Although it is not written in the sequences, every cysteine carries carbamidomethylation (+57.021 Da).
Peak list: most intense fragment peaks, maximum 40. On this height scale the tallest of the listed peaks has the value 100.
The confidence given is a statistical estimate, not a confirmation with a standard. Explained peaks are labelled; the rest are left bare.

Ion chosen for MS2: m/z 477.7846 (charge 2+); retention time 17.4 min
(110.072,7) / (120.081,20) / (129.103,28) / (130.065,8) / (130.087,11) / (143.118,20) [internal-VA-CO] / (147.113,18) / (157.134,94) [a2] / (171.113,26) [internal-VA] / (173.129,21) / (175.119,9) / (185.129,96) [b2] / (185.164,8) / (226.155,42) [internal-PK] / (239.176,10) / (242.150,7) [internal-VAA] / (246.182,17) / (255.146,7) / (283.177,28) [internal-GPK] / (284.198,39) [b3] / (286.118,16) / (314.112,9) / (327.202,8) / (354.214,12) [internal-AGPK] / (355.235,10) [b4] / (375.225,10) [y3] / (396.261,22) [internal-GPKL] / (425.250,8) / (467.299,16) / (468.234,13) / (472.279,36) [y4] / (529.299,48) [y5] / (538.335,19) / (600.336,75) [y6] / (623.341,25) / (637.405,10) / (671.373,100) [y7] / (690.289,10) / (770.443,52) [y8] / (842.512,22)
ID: ALVAAGPKLD
ID confidence: confident
PTMs: none
Theoretical neutral mass: 953.5546 Da
Matched intensity: 69%
Bonds covered: 6 of 9
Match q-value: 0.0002
From protein: Phosphoenolpyruvate carboxykinase (ATP) (pckA, Q9KNK0)
Order taken from the database: A1-L2, K8-D10

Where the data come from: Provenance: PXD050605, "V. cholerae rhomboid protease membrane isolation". Taxon: Vibrio cholerae O1 biovar El Tor str. N16961. Sample details: strain: N16961; material: membrane fraction; fraction: gel band 10. Digestion enzyme: trypsin. The mass spectrometer used for acquisition was Orbitrap Fusion Lumos.